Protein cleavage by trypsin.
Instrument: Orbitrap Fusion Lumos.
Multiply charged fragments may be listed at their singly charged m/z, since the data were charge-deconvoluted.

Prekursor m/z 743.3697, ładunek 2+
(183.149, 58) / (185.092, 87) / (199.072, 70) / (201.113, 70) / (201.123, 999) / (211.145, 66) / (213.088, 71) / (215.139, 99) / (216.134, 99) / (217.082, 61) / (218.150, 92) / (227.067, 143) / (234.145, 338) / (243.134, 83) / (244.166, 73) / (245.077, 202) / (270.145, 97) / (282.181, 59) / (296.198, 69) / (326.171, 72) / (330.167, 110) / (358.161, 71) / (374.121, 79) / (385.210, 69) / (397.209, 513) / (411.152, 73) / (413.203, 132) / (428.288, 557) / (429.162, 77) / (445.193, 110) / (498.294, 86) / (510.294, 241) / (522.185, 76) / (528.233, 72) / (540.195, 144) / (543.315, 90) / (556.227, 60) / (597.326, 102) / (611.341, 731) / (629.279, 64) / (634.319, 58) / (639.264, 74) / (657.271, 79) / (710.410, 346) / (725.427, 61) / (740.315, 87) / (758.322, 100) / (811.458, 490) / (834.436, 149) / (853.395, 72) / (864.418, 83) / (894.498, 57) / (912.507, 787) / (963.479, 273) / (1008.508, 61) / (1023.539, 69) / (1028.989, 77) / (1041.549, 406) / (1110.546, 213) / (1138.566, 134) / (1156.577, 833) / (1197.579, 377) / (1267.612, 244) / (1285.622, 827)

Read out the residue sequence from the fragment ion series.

Precursor at m/z 743.3697 and 2+, hence neutral mass 1484.725 Da.

From a start of water plus a proton (19.018), the y ions read from the C-terminal end:
y2 234.145: +215.127 = a gap that may be K + S (this step gives no order)
y3 397.209: +163.064 = Y
y4 510.294: +113.085 = L/I
y5 611.341: +101.047 = T
y6 710.410: +99.069 = V
y7 811.458: +101.048 = T
y8 912.507: +101.049 = T
y9 1041.549: +129.042 = E
y10 1156.577: +115.028 = D
y11 1285.622: +129.045 = E
What is left from the last y ion to MH+: 200.11 = a gap that may be L/I + S, or T + V (this step gives no order)

Starting from a proton (1.007), the b series reads from the N-terminus:
b2 201.123: +200.116 = a gap that may be L/I + S, or T + V (this step gives no order)
b3 330.167: +129.044 = E
b4 445.193: +115.026 = D

Reading, N- to C-terminus: <200.116>EDETTVTLY<215.127> (unresolved stretches are given as masses). L is written for L/I.

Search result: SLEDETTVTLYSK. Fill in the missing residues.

SL weighs 200.116, for the gap of 200.116.
SK weighs 215.127, for the gap of 215.127.
Total: 1484.725 Da calculated, 1484.725 Da from the precursor.

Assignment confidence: almost certain
Fragment annotation: 234.145 [y2], 397.209 [y3], 510.294 [y4], 611.341 [y5], 710.410 [y6], 811.458 [y7], 912.507 [y8], 1041.549 [y9], 1156.577 [y10], 1285.622 [y11], 201.123 [b2], 330.167 [b3], 445.193 [b4], 216.134 [y2-H2O], 894.498 [y8-H2O], 1023.539 [y9-H2O], 1138.566 [y10-H2O], 1267.612 [y11-H2O], 556.227 [b5-H2O], 657.271 [b6-H2O], 758.322 [b7-H2O], 215.139 [internal TL], 217.082 [internal ED-CO], 227.067 [internal ED-H2O], 243.134 [internal LE], 245.077 [internal ED], 358.161 [internal LED], 374.121 [internal EDE]